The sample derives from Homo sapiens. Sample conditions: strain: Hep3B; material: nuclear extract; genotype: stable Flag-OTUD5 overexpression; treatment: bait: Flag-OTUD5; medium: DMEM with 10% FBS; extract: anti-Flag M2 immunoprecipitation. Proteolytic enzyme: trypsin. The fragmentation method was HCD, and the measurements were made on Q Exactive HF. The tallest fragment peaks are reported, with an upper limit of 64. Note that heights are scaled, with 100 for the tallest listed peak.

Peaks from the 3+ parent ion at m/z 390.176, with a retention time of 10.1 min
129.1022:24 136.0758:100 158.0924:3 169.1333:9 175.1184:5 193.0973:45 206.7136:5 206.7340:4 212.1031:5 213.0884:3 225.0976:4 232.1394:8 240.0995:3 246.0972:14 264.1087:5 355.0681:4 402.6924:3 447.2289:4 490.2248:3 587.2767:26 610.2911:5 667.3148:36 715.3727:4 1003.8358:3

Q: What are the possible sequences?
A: GYGSHGYNTGR, confident, 99%

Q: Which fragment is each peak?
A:
136.0758  Imm-Y
193.0973  a2
667.3148  y6
232.1394  y2
175.1184  y1
610.2911  y5
225.0976  SH internal
447.2289  y4
402.6924  y7++
158.0924  y1-NH3

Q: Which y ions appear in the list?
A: y1, y2, y4, y5, y6 and y7.

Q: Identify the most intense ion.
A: The ion Imm-Y gives the peak at m/z 136.0758; it corresponds to the immonium ion of tyrosine.

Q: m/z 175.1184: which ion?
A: m/z 175.1184 is labelled y1, which refers to the last residue (R), charge 1+.